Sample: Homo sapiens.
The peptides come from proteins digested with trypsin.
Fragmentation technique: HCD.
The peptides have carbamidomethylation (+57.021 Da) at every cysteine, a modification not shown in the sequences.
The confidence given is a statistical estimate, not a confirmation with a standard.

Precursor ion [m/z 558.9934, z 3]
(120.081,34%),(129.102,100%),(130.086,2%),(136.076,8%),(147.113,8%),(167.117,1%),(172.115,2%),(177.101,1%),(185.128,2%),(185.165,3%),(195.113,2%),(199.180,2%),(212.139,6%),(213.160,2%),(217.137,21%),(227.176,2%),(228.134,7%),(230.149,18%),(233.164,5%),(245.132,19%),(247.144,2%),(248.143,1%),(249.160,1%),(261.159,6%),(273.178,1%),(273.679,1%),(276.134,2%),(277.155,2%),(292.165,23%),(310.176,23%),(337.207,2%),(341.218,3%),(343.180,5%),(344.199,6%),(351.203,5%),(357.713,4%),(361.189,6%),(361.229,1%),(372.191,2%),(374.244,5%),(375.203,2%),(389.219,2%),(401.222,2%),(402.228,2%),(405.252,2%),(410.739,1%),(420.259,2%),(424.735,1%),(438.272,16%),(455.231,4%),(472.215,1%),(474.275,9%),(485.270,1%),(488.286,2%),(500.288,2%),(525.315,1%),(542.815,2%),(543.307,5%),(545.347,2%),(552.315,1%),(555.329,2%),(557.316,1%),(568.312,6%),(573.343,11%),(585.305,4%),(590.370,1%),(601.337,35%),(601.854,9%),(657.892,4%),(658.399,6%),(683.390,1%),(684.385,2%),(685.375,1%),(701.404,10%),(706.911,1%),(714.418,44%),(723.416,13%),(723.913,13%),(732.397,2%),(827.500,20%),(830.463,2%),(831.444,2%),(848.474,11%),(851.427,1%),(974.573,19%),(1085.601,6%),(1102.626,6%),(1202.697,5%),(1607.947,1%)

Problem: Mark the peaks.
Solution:
147.113 y1 +K
310.176 y2 +Y
438.272 y3 +K
601.337 y4 +Y
714.418 y5 +L
357.713 y5^2
827.500 y6 +L
974.573 y7 +F
1102.626 y8 +Q
657.892 y10^2 +LV
723.416 y11^2 +M
230.149 b2 +TK
361.189 b3 +M
474.275 b4 +L
573.343 b5 +V
701.404 b6 +Q
351.203 b6^2
848.474 b7 +F
424.735 b7^2
683.390 b11^2
129.102 y1-H2O
130.086 y1-NH3
292.165 y2-H2O
420.259 y3-H2O
1085.601 y8-NH3
543.307 y8-NH3^2
212.139 b2-H2O
343.180 b3-H2O
555.329 b5-H2O
684.385 b6-NH3
830.463 b7-H2O
831.444 b7-NH3
545.347 a5
185.165 internal-LV-CO
199.180 internal-LL-CO
213.160 internal-LV
217.137 internal-ML-CO
227.176 internal-LL
228.134 internal-VQ
233.164 internal-FL-CO
245.132 internal-ML
249.160 internal-LY-CO
261.159 internal-FL
276.134 internal-QF
277.155 internal-LY
341.218 internal-LVQ
344.199 internal-MLV
374.244 internal-FLL
375.203 internal-VQF
389.219 internal-QFL
405.252 internal-LYK
455.231 internal-YKY
488.286 internal-LVQF
568.312 internal-LYKY
120.081 imm F
136.076 imm Y
658.399 y10^2 isotope
723.913 y11^2 isotope

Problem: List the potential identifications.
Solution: TKMLVQFLLYKYK 0.99

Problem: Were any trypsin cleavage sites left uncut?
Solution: 2, namely after K2 and K11.